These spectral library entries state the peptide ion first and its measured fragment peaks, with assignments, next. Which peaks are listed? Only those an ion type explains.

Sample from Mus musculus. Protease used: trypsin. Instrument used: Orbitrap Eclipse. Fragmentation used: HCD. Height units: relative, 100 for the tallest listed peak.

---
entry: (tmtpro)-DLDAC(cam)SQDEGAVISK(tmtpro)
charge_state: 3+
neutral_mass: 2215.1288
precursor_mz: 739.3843
mass: [159.076, 187.071, 198.087, 216.098, 227.066, 228.134, 244.093, 245.077, 302.099, 305.215, 331.125, 373.136, 376.129, 420.242, 451.320, 460.168, 491.156, 533.326, 538.353, 633.427, 648.353, 651.437, 691.396, 719.391, 750.506, 821.542, 851.427, 878.564, 879.421, 938.459, 948.443, 966.454, 1066.518, 1076.502, 1094.513, 1209.540, 1338.582, 1395.607, 1466.639, 1467.644]
abundance: [8, 7, 4, 10, 4, 3, 6, 8, 15, 12, 13, 7, 3, 14, 62, 3, 6, 14, 100, 3, 62, 71, 3, 70, 25, 4, 12, 9, 63, 3, 8, 22, 3, 7, 17, 9, 4, 4, 5, 7]
assignment: ["int DA-CO", "int DA", "int SQ-H2O", "int SQ", "int DE-H2O", "int GAV", "int QD", "int DE", "int DEG", "cleaved tag", "int SQD", "int QDE", "int C(cam)SQ", "b1", "y1", "int SQDE", "int C(cam)SQD", "b2", "y2", "y3-H2O", "b3", "y3", "a4", "b4", "y4", "y5", "a5", "y6", "b5", "a6", "b6-H2O", "b6", "a7", "b7-H2O", "b7", "b8", "b9", "b10", "b11", "b11 M+1"]
Probability correct: 99%

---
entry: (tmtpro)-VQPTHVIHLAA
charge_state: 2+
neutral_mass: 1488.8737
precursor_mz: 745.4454
mass: [110.071, 209.140, 223.156, 237.135, 251.150, 305.215, 318.157, 322.188, 336.167, 350.219, 364.234, 376.288, 393.224, 404.283, 411.235, 425.249, 434.254, 435.235, 435.271, 474.783, 483.788, 531.330, 532.341, 540.330, 548.319, 608.860, 665.403, 685.380, 700.921, 702.447, 712.431, 730.442, 839.505, 849.491, 867.500, 938.573, 958.548, 966.569, 1051.657, 1069.576, 1079.652]
abundance: [51, 2, 20, 3, 42, 6, 2, 5, 3, 7, 9, 6, 4, 26, 15, 42, 100, 5, 3, 4, 95, 2, 44, 49, 4, 29, 6, 3, 5, 5, 17, 47, 15, 6, 43, 9, 2, 33, 4, 3, 32]
assignment: ["immonium H", "int HV-CO", "int IH-CO", "int HV", "int IH", "cleaved tag", "int PTH-H2O", "int HLA", "int PTH", "int HVI", "int IHL", "a1", "y4-H2O", "b1", "y4", "b5-H2O 2+", "b5 2+", "int PTHV", "int IHLA", "b6-H2O 2+", "b6 2+", "b7-H2O 2+", "b2", "b7 2+", "int PTHVI", "b8 2+", "b9 2+", "int PTHVIH", "b10 2+", "a4", "b4-H2O", "b4", "a5", "b5-H2O", "b5", "a6", "y9", "b6", "a7", "y10-NH3", "b7"]
Probability correct: 99%

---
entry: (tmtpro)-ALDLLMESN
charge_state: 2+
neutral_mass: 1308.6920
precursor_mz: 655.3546
mass: [203.066, 220.093, 233.095, 261.091, 305.215, 331.125, 376.252, 462.164, 489.336, 604.363, 689.453, 717.447, 802.535, 830.531, 961.571]
abundance: [11, 14, 4, 7, 4, 5, 9, 3, 7, 70, 6, 100, 8, 72, 9]
assignment: ["y2-NH3", "y2", "int ME-CO", "int ME", "cleaved tag", "y3-H2O", "b1", "y4-H2O", "b2", "b3", "a4", "b4", "a5", "b5", "b6"]
Probability correct: 99%

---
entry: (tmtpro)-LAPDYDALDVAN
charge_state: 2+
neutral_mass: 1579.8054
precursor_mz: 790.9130
mass: [136.076, 157.134, 171.113, 185.129, 187.071, 187.108, 204.098, 213.087, 215.103, 229.119, 251.103, 279.098, 284.125, 286.140, 300.156, 305.215, 350.135, 376.151, 390.304, 415.183, 418.299, 461.341, 489.336, 491.178, 562.215, 701.416, 836.484, 864.480, 961.497, 979.507, 1022.548, 1032.534, 1050.544, 1163.629, 1278.656]
abundance: [19, 3, 1, 3, 7, 5, 5, 6, 3, 4, 1, 8, 1, 1, 6, 3, 3, 3, 5, 2, 27, 3, 100, 44, 10, 64, 2, 10, 2, 43, 2, 1, 36, 2, 13]
assignment: ["immonium Y", "int AL-CO", "int VA", "int AL", "y2-NH3", "int DV-CO", "y2", "int PD", "int DV", "int LD", "int DY-CO", "int DY", "int APD", "y3-NH3", "int DAL", "cleaved tag", "int YDA", "int PDY", "a1", "int DALD", "b1", "a2", "b2", "int PDYD", "int PDYDA", "b4", "a5", "b5", "b6-H2O", "b6", "a7", "b7-H2O", "b7", "b8", "b9"]
Probability correct: 99%